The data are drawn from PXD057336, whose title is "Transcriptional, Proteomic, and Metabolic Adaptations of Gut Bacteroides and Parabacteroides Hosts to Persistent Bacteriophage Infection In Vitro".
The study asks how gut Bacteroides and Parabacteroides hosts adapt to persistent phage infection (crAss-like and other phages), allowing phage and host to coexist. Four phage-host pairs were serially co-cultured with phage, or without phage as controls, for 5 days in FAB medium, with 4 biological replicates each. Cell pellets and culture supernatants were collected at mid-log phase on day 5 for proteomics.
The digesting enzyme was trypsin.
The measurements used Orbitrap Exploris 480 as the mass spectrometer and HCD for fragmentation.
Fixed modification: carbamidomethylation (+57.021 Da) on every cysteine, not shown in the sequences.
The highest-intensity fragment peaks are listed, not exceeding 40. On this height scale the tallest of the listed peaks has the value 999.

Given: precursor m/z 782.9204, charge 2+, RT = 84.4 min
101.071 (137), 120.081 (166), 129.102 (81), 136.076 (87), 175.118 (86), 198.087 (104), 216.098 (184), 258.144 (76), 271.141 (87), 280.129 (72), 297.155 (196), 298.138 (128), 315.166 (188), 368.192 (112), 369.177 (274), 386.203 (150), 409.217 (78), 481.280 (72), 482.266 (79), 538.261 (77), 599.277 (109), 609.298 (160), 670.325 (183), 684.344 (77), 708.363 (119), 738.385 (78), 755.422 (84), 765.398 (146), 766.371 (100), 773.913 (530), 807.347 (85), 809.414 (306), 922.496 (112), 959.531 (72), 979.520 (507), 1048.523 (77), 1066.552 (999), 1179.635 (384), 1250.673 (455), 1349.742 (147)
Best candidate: QSVALSGLTVAESFR, 99%
Chemical formula: C68H113N19O23
Monoisotopic mass: 1563.8257 Da
Bonds covered: 12 of 14
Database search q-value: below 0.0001
Organism: Bacteroides intestinalis
Observed mass: 1563.826 Da
Stretches of unproven order: Q1-S2, S13-F14
Peak identities:
a1+	101.071
immonium F	120.081
y1+	175.118
b2-H2O+	198.087
b2+	216.098
internal SVA	258.144
b3-H2O+	297.155
b3-NH3+	298.138
b3+	315.166
b4-H2O+	368.192
b4-NH3+	369.177
b4+	386.203
y3+	409.217
b5-H2O+	481.280
y4+	538.261
y5+	609.298
y6+	708.363
precursor-H2O++	773.913
y7+	809.414
y8+	922.496
y9+	979.520
y10+	1066.552
y11+	1179.635
y12+	1250.673
y13+	1349.742